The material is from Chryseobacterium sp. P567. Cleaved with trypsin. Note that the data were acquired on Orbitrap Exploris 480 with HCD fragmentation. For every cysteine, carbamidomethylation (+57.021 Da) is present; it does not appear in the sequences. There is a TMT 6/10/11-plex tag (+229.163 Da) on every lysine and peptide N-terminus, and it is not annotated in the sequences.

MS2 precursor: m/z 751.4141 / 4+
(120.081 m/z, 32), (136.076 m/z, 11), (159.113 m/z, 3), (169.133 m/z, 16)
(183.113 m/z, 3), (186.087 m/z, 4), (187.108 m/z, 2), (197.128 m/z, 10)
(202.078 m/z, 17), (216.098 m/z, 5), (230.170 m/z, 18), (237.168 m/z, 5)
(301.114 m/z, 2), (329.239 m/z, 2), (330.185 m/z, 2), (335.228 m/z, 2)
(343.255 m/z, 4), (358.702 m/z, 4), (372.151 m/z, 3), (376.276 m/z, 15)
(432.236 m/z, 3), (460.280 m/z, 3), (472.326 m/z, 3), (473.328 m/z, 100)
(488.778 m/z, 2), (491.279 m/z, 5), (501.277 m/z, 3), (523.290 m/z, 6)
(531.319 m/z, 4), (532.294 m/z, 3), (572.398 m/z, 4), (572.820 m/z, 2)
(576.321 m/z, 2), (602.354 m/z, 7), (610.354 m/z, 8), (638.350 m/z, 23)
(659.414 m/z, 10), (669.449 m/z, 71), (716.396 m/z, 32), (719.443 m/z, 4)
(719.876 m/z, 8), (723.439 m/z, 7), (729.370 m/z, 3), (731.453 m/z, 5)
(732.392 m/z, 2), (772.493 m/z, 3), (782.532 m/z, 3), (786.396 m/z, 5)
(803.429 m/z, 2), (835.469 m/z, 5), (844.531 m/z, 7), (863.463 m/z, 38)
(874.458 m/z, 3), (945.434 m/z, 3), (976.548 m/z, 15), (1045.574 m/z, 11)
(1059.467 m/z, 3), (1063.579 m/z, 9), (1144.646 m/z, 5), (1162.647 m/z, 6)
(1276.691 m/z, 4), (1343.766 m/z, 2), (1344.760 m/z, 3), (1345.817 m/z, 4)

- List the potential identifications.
  VMAAGGFISVNTSGNTLDANAIPVPK
Certainty: secure
Other contenders: n/a

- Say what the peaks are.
    120.081 immonium F
  159.113 int(SV-CO)
  169.133 int(PV-CO)
  186.087 int(AN)
  187.108 int(SV)
  197.128 int(PV)
  216.098 int(NT)
  230.170 tag ion
  237.168 y2^2
  301.114 int(DAN)
  329.239 b1
  335.228 y4^2
  372.151 int(DANA)
  376.276 y1
  460.280 b2
  473.328 y2
  531.319 b3
  572.398 y3
  602.354 b4
  669.449 y4
  716.396 b6
  782.532 y5
  835.469 a7
  863.463 b7
  976.548 b8
  1045.574 b9-H2O
  1063.579 b9
  1144.646 b10-H2O
  1162.647 b10
  1276.691 b11

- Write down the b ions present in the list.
  b1, b2, b3, b4, b6, b7, b8, b9, b10 and b11.

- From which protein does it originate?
  Succinate dehydrogenase/fumarate reductase iron-sulfur subunit (EG352_12540, A0A2P1DW22, Chryseobacterium indologenes), residues 129 to 154; the same sequence is also encoded elsewhere (other genes: 3).

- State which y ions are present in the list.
  y1, y2, y3, y4 and y5.

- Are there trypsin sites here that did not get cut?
  None were missed.